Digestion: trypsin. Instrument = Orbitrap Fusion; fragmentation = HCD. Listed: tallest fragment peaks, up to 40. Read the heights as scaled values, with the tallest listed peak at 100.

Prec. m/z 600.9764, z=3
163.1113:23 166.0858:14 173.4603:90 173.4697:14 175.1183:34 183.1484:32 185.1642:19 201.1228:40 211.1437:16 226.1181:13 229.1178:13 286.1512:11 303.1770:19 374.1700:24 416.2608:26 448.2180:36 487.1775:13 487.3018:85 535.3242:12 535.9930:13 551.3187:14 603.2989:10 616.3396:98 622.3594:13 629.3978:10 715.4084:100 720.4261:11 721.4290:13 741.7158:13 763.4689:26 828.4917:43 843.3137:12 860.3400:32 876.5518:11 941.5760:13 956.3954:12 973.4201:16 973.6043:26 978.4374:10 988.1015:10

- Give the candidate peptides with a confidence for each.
  NNEEPFEILVEAIQR
Match confidence: 0.99
Runners-up: none

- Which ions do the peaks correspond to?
  y1 = 175.12 | int(VE-CO) = 201.12 | int(VE) = 229.12 | y2-NH3 = 286.15 | y2 = 303.18 | int(EPF) = 374.17 | y3 = 416.26 | b4 = 487.18 | y4 = 487.30 | y5 = 616.34 | y6 = 715.41 | y7 = 828.49 | b7-NH3 = 843.31 | b7 = 860.34 | y8 = 941.58 | b8-NH3 = 956.40 | b8 = 973.42

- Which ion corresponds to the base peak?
  Assignment for m/z 715.4084: y6, i.e. the last 6 residues (VEAIQR), charge 1+.

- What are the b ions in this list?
  b4, b7 and b8.